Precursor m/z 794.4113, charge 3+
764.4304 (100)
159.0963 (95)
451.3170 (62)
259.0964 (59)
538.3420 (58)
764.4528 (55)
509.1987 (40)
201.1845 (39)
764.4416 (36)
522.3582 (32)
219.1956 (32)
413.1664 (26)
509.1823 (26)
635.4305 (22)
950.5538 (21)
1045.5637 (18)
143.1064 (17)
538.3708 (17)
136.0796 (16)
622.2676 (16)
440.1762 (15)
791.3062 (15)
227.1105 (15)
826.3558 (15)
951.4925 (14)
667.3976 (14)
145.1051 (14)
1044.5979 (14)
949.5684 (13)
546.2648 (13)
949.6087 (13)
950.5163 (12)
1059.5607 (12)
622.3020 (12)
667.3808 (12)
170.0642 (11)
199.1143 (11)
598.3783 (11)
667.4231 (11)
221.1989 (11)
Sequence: FGENTIIGNIDTGVWPESK(itraq8) [0.90]
Modified residues: an iTRAQ 8-plex tag on K19
Calculated monoisotopic mass: 2380.2217 Da
Precursor error: -4.1 ppm
Explained intensity: 19%
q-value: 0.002
Organism: Arachis hypogaea
Measured neutral mass: 2380.212 Da
Order not shown by the fragments: F1-I10, D11-V14
Assignments: 451.3170 = y1, 538.3420 = y2, 667.3976 = y3, 764.4416 = y4, 950.5163 = y5, 1059.5607 = b10

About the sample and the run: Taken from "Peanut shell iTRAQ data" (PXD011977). Source species: Arachis hypogaea. Sample details: run type: fraction series; material: shell; extract: high-pH reversed-phase peptide fraction; itraq channels: mixed treatment conditions. For digestion, trypsin was used. Instrument used: TripleTOF 5600.